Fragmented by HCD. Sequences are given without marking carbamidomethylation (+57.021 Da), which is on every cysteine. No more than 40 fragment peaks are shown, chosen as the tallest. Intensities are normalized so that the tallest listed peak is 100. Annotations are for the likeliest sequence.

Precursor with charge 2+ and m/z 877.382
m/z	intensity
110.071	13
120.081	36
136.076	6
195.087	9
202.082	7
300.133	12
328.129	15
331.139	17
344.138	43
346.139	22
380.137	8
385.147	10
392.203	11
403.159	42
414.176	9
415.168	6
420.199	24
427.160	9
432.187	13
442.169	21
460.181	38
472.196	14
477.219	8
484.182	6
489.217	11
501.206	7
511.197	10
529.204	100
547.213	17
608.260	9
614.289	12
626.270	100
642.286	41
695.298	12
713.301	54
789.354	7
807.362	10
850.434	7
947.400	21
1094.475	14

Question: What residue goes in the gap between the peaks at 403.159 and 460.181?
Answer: A gap of 57.022 fits glycine (G), residue mass 57.021.

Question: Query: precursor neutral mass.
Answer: Multiplying (m/z − 1.00728) by 2 gives a neutral mass of 1752.749 Da.

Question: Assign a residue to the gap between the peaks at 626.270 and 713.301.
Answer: Delta = 87.031; match: serine (S) (residue mass 87.032).

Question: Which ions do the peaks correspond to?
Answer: 344.138 is y3 +HGM, 472.196 is y5 +GA, 626.270 is y7 +PG, 713.301 is y8 +S, 947.400 is y10 +AY, 1094.475 is y11 +F, 346.139 is b3 +[Gln->pyro-Glu]-QSF, 403.159 is b4 +G, 460.181 is b5 +G, 547.213 is b6 +S, 807.362 is b8 +LF, 328.129 is b3-18, 385.147 is b4-18, 442.169 is b5-18, 529.204 is b6-18, 642.286 is b7-18, 789.354 is b8-18, 432.187 is a5, 195.087 is int HG, 202.082 is int GGS, 420.199 is int PGGAH, 477.219 is int PGGAHG, 110.071 is H immonium, 120.081 is F immonium, 136.076 is Y immonium

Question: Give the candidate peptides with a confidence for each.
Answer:
- [Gln->pyro-Glu]-QSFGGSLFAYSPGGAHGM (99%)

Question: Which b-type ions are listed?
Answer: b3, b4, b5, b6 and b8.

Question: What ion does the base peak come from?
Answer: The identity of the m/z 529.204 peak is b6-18: the first 6 residues (QSFGGS), charge 1+ after loss of water.